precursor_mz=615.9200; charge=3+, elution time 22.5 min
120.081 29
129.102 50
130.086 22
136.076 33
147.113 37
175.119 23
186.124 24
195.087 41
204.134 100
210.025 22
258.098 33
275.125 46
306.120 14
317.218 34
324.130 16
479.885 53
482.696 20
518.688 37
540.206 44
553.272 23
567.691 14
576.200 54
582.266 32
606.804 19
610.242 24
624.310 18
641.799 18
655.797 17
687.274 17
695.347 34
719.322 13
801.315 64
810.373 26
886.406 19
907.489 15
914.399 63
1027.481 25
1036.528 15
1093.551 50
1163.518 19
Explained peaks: 175.119 y(1), 553.272 y(4), 624.310 y(5), 695.347 y(6), 810.373 y(7), 610.242 prec-NH3³⁺, 136.076 imm. Y
Possible sequences:
1. NSYVAGQYDDAASYQR with a potassium ion in place of a proton (+37.956 Da); the site is not settled: 0.40

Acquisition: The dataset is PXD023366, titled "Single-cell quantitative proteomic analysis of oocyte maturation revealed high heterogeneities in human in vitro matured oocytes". Sample origin: Homo sapiens. Experimental condition: material: oocyte (single cell); time: germinal vesicle stage; treatment: none (immature). The peptides result from digestion with trypsin. Note that the data were acquired on Q Exactive HF with HCD fragmentation.